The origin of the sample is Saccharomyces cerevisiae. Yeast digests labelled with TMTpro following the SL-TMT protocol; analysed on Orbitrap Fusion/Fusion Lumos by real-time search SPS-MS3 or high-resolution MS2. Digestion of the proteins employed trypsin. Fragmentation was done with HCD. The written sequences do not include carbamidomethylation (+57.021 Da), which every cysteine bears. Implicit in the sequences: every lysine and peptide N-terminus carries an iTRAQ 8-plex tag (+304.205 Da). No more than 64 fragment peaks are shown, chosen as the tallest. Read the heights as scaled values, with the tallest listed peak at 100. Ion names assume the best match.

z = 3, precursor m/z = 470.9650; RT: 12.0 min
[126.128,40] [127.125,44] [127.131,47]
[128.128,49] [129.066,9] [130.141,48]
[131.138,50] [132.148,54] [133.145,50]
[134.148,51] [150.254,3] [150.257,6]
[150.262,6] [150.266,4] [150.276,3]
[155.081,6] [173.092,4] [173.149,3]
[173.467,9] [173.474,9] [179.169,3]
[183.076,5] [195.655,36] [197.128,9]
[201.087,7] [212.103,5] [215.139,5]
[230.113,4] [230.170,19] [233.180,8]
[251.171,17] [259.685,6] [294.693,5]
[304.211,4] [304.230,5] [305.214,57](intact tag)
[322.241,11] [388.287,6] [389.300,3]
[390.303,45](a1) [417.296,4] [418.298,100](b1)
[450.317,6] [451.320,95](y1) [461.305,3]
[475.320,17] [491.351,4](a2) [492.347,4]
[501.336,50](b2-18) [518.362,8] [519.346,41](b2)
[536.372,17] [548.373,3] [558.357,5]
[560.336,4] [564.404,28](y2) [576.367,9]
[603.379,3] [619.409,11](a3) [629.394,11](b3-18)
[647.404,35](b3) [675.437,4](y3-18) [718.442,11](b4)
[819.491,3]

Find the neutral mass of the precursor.
Mass (neutral) 1409.873 Da, computed as (m/z − 1.00728) × 3.

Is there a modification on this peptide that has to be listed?
Modifications to report: none.

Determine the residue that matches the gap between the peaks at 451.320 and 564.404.
Between the peaks lies a gap of 113.084, matching leucine or isoleucine (L/I), for which the residue mass is 113.084.

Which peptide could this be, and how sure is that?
{"ITQAEIK": 0.99}

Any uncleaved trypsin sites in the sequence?
No missed sites.

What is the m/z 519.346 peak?
m/z 519.346 is identified as b2, representing the first 2 residues (IT), charge 1+.